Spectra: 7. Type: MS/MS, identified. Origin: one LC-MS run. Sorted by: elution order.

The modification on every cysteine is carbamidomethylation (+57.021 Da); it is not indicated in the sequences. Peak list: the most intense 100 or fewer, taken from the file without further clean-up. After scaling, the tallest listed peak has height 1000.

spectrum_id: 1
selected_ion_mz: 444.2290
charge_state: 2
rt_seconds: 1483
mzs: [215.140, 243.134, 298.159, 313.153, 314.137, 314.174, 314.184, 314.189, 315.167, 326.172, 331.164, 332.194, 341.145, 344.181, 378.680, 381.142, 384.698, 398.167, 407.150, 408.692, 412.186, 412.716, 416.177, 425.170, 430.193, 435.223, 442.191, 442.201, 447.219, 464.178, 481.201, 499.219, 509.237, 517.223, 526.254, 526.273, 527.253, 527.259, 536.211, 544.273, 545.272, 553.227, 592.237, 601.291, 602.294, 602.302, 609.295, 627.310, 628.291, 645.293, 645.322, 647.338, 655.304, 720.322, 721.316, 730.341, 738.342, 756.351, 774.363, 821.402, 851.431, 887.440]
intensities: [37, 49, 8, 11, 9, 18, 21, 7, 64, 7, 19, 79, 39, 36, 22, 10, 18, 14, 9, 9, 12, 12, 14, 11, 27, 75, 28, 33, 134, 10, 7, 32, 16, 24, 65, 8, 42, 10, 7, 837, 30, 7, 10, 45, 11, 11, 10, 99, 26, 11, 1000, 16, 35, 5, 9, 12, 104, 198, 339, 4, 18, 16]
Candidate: LETPDQGK
Chance of being right: 99%
Peak annotations: 645.322 (y6), 544.273 (y5), 774.363 (y7), 756.351 (y7-18), 447.219 (y4), 627.310 (y6-18), 332.194 (y3), 435.223 (p-18^2+), 315.167 (y3-17), 243.134 (b2), 341.145 (int(PDQ)), 215.140 (a2), 344.181 (b3), 545.272 (y5 isotope), 442.191 (int(TPDQ)), 430.193 (y4-17), 628.291 (y6-17), 378.680 (y7-18^2+), 314.184 (y3-18), 398.167 (int(PDQG)), 314.137 (int(TPD)), 326.172 (b3-18)

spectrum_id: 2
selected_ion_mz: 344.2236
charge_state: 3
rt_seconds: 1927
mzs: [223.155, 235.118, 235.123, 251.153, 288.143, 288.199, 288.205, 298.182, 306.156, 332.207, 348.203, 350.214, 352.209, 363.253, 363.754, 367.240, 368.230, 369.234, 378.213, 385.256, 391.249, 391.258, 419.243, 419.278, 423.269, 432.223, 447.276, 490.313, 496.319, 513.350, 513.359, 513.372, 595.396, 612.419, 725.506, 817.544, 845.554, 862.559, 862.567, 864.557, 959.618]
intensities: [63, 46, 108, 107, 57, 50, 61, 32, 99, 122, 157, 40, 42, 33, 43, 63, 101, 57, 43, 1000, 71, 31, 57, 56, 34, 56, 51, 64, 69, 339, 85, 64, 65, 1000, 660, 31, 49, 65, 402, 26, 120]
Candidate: APHIVKPLR
Chance of being right: 99%
Peak annotations: 385.256 (y3), 612.419 (y5), 725.506 (y6), 513.350 (y4), 348.203 (int(PHI)), 959.618 (y8), 368.230 (y3-17), 306.156 (b3), 496.319 (y4-17), 595.396 (y5-17), 862.559 (y7), 288.205 (y2), 419.243 (b4), 288.143 (b3-18), 235.118 (int(PH)), 423.269 (y7-17^2+), 363.253 (y6^2+)

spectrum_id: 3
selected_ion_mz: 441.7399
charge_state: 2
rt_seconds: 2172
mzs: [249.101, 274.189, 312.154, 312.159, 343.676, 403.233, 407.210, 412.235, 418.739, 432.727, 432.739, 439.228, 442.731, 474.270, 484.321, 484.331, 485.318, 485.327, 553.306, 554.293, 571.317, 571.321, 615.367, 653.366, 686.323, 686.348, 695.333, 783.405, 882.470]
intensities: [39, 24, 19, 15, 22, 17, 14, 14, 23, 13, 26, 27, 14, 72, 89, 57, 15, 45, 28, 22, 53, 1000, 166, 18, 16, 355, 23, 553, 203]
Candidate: VPDPAEVR
Chance of being right: 99%
Peak annotations: 571.321 (y5), 783.405 (y7), 686.348 (y6), 882.470 (p), 474.270 (y4), 553.306 (y5-18), 274.189 (y2), 343.676 (y6^2+), 554.293 (y5-17), 312.154 (b3), 403.233 (y3), 432.727 (p-18^2+)

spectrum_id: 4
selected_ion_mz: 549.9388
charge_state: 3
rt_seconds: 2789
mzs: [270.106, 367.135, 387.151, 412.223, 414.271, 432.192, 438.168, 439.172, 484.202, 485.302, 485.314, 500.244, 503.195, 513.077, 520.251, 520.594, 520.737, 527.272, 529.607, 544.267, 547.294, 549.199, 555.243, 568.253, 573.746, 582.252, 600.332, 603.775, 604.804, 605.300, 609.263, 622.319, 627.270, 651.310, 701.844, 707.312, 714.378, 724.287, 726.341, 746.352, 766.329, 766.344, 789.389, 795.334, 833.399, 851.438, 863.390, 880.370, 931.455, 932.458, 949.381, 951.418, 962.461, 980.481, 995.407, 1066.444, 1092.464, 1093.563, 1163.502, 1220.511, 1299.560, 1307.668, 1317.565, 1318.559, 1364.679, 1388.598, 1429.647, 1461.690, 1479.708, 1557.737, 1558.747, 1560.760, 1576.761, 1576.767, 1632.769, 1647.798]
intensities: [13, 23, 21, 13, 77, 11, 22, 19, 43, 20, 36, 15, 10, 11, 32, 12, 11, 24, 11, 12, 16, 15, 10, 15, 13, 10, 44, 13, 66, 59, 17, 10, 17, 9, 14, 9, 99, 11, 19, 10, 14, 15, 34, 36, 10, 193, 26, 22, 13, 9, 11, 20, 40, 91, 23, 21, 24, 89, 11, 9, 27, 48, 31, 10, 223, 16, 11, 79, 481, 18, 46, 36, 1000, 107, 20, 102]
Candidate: APDGVDIEHNDAPGLK
Chance of being right: 99%
Peak annotations: 1576.761 (y15), 1479.708 (y14), 1364.679 (y13), 851.438 (y8), 1647.798 (p), 714.378 (y7), 980.481 (y9), 1093.563 (y10), 1461.690 (y14-18), 414.271 (y4), 604.804 (y11^2+), 605.300 (y11^2+ isotope), 1307.668 (y12), 1558.747 (y15-18), 600.332 (y6), 484.202 (int(PDGVD)), 962.461 (y9-18), 485.314 (y5), 367.135 (int(HND)), 387.151 (int(DGVD)), 609.263 (b12-17^2+), 1388.598 (b14), 547.294 (y10^2+), 573.746 (b11-17^2+), 544.267 (p-17^3+), 1163.502 (b11), 582.252 (b11^2+), 555.243 (b6)

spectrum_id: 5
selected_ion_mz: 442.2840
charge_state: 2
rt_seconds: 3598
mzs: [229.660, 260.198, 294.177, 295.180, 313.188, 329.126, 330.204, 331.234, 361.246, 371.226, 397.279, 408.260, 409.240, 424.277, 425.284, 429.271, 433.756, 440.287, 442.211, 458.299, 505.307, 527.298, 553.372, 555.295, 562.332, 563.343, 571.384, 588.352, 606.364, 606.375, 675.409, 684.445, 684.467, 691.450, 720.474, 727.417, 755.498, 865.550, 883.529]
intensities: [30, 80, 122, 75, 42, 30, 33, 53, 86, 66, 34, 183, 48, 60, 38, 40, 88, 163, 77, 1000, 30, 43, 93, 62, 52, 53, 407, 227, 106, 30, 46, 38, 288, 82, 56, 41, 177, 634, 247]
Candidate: QALLPTLK
Chance of being right: 99%
Peak annotations: 458.299 (y4), 571.384 (y5), 684.467 (y6), 408.260 (b4-18), 755.498 (y7), 440.287 (y4-18), 606.364 (b6-18), 553.372 (y5-18), 361.246 (y3), 260.198 (y2), 313.188 (b3)

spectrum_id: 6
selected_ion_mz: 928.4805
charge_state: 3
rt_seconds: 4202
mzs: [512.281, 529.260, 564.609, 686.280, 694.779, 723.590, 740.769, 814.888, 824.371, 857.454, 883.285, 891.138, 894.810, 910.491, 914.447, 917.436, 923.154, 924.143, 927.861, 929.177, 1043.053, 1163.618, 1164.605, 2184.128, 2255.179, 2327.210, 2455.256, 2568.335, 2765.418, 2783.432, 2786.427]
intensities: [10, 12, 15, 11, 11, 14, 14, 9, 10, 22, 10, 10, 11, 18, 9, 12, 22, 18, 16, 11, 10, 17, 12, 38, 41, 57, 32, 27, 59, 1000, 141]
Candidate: NTLEAATTYNHTLITKIQEEVHEK
Chance of being right: 90%
Peak annotations: 2783.432 (p), 2255.179 (y19), 2184.128 (y18), 2455.256 (y21), 2568.335 (y22), 1163.618 (y20^2+), 529.260 (b5), 512.281 (y4)

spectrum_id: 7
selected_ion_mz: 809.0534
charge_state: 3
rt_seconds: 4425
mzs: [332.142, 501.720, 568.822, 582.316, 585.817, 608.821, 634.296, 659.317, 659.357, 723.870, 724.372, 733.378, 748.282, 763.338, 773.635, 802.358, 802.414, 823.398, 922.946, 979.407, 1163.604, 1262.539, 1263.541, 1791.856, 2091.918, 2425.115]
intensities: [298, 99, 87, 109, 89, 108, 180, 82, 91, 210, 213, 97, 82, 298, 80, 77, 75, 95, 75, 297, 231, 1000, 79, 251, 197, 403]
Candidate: LTIHPPLEDFPGESEEADCLR
Chance of being right: 90%
Peak annotations: 1262.539 (y11), 763.338 (y6), 979.407 (y8), 1791.856 (b16), 1163.604 (b10), 724.372 (b13^2+ isotope), 723.870 (b13^2+), 634.296 (y5), 582.316 (b10^2+), 659.357 (b12^2+), 1263.541 (y11 isotope), 922.946 (b17-18^2+)

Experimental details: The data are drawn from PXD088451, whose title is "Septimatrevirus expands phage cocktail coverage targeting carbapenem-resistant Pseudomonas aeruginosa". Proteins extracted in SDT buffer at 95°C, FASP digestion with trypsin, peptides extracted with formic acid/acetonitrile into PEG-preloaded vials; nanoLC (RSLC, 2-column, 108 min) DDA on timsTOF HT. Proteins were subjected to digestion with trypsin. The mass spectrometer was timsTOF HT.